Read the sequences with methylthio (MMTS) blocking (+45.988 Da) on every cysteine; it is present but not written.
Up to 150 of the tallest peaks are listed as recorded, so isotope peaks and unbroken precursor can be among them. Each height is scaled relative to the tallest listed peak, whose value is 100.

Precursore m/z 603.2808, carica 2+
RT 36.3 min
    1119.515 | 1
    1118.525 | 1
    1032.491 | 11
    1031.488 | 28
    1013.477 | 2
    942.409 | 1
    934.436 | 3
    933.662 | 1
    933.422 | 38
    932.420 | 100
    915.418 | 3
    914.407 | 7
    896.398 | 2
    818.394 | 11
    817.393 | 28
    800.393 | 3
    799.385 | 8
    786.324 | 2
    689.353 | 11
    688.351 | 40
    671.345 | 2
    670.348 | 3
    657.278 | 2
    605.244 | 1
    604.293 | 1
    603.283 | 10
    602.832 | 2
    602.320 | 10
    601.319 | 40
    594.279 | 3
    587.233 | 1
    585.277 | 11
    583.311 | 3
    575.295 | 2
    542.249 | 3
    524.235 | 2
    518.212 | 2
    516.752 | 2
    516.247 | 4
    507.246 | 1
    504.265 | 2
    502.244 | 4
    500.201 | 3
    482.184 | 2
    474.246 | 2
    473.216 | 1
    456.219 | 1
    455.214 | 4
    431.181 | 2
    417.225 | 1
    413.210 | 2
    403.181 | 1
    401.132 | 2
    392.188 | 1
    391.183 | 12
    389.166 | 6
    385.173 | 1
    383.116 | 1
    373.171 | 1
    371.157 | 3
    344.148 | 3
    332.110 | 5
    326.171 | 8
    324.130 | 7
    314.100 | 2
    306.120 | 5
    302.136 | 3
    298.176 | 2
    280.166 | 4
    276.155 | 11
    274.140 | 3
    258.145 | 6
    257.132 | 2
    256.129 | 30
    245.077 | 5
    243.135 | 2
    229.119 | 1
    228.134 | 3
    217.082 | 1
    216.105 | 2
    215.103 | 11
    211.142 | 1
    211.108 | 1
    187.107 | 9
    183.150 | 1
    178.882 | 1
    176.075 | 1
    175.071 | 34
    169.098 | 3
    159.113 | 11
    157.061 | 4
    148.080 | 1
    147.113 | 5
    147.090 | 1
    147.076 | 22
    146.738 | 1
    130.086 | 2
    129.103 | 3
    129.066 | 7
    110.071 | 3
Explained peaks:
932.42  y8
688.35  y6
601.32  y5
933.42  y8 isotope
175.07  b2
256.13  b3-H2O
817.39  y7
1031.49  y9
147.08  a2
391.18  y3
689.35  y6 isotope
1032.49  y9 isotope
276.16  y2
818.39  y7 isotope
159.11  internal SV-CO
215.10  internal VD
603.28  parent++
602.32  y5 isotope
187.11  internal SV
799.39  y7-H2O
326.17  internal PLD
914.41  y8-H2O
389.17  b4
258.15  y2-H2O
147.11  y1
245.08  internal DE
332.11  internal DES
157.06  b2-H2O
455.21  internal PLDE
280.17  internal SPL-H2O
516.25  y9++
800.39  y7-H2O isotope
583.31  y5-H2O
500.20  b5-H2O
371.16  b4-H2O
915.42  y8-H2O isotope
344.15  internal VDE
274.14  b3
169.10  internal SV-H2O
302.14  internal SVD
594.28  parent-H2O++
129.10  y1-H2O
516.75  y9++ isotope
298.18  internal SPL
518.21  b5
504.27  y4
130.09  y1-NH3
431.18  internal SVDE
314.10  internal DES-H2O
257.13  b3-H2O isotope
1013.48  y9-H2O
216.11  internal VD isotope
229.12  internal LD
1118.53  y10
392.19  y3 isotope
587.23  b6-H2O
507.25  y9-H2O++
217.08  internal ES
456.22  internal PLDE isotope
605.24  b6
373.17  y3-H2O
148.08  a2 isotope
211.14  internal PL
176.08  b2 isotope
183.15  internal PL-CO
Rank 1: SSVDESPLDEK (firm, 99%)
Modified residues: none
Elemental formula: C49H80N12O23
Mass error: +0.9 ppm
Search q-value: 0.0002

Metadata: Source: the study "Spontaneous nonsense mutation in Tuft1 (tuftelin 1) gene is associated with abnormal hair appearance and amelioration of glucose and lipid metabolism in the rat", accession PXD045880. Species sampled: Rattus norvegicus. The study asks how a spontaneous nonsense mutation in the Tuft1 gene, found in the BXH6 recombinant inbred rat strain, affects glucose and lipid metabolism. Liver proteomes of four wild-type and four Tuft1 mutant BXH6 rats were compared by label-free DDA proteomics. Conditions of this sample: strain: BXH6 recombinant inbred; material: liver; genotype: Tuft1 nonsense mutant. Digestion protease: trypsin. Instrument: Orbitrap Exploris 480 (fragmentation by HCD).